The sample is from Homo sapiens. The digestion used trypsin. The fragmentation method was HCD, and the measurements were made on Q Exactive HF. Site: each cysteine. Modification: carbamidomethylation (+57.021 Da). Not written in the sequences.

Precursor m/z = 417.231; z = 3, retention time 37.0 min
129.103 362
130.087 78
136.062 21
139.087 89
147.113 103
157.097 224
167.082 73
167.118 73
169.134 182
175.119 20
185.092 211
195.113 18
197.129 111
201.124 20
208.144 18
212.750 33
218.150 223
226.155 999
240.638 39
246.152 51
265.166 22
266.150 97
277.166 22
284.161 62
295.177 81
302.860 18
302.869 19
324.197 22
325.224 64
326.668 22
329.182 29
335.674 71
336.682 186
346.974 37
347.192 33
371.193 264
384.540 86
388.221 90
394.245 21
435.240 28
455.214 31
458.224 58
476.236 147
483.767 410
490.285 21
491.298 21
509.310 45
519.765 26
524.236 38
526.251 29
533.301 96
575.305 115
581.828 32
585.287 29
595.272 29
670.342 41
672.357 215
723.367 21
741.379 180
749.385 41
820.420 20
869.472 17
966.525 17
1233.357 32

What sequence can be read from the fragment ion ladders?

With m/z 417.231 and charge 3+, the precursor has a neutral mass of 1248.671 Da.

y ladder (C-terminus first), start = water + proton (19.018):
y1 147.113: +128.095 = K
y2 218.150: +71.037 = A
y3 347.192: +129.042 = E
y4 476.236: +129.044 = E
y5 575.305: +99.069 = V
y6 672.357: +97.052 = P
y7 741.379: +69.022 = S(-18.01)
y8 869.472: +128.093 = K
y9 966.525: +97.053 = P
From the last y ion to the whole peptide (MH+): 283.15 = a gap, not read here

Here is the b series, read from the N-terminus and starting from a proton (1.007):
b2 185.092: +184.085 = a gap that fits P + S (order open)
b3 284.161: +99.069 = V
b5 509.310: +225.149 = a gap that fits K + P (order open)

Together the steps give [184.085]VPKS[-18.0106]PVEEAK, with each open stretch written as its mass.

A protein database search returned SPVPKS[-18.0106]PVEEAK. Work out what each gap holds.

Gap 184.085 -> SP (184.085)
Total: 1248.671 Da calculated, 1248.671 Da from the precursor.

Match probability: 0.90
Annotation:
226.155,internal PK
483.767,y9++
129.103,y1-H2O
371.193,y7++
157.097,a2
218.150,y2
672.357,y6
185.092,b2
336.682,y6++
169.134,internal PV-CO
741.379,y7
476.236,y4
575.305,y5
197.129,internal PV
147.113,y1
266.150,b3-H2O
533.301,y10++
388.221,y11+++
295.177,internal PKS[-18.0106]
130.087,y1-NH3
167.082,b2-H2O
325.224,internal VPK
284.161,b3
458.224,y4-H2O
246.152,b5-H2O++
509.310,b5
347.192,y3
581.828,y11++
455.214,internal PVEE
329.182,y3-H2O
526.251,internal PVEEA
435.240,y8++
277.166,internal PKS[-18.0106]-H2O
491.298,b5-H2O
394.245,internal VPKS[-18.0106]
723.367,y7-H2O
201.124,y2-NH3
966.525,y9
869.472,y8